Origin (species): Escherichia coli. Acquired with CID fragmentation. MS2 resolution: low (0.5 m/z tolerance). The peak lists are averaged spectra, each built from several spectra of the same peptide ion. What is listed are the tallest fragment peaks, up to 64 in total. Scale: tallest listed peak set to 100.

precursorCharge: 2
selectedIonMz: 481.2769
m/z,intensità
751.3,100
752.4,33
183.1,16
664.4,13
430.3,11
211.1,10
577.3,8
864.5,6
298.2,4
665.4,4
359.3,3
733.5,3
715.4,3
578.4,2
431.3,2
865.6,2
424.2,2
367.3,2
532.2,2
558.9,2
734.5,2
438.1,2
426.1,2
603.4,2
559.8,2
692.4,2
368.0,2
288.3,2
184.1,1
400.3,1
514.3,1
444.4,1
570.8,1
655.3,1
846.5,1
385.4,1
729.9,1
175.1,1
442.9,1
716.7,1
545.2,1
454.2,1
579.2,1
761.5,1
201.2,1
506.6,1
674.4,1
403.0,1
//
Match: PISSFAALR (secure, 99%)
Modifications: none | Explained intensity: 82% | Bond coverage: 6 of 8 | Protein match: Periplasmic serine endoprotease DegP (degP, P0C0V0) | Protein positions: 343-351 | Order not fixed by the main ion series: A7-R9
Assignments: [(751.3, "y7"), (752.4, "y7+i"), (183.1, "a2"), (664.4, "y6"), (430.3, "y4"), (211.1, "b2"), (577.3, "y5"), (864.5, "y8"), (298.2, "b3"), (665.4, "y6+i"), (359.3, "y3"), (733.5, "y7-H2O"), (578.4, "y5+i"), (431.3, "y4+i"), (865.6, "y8+i")]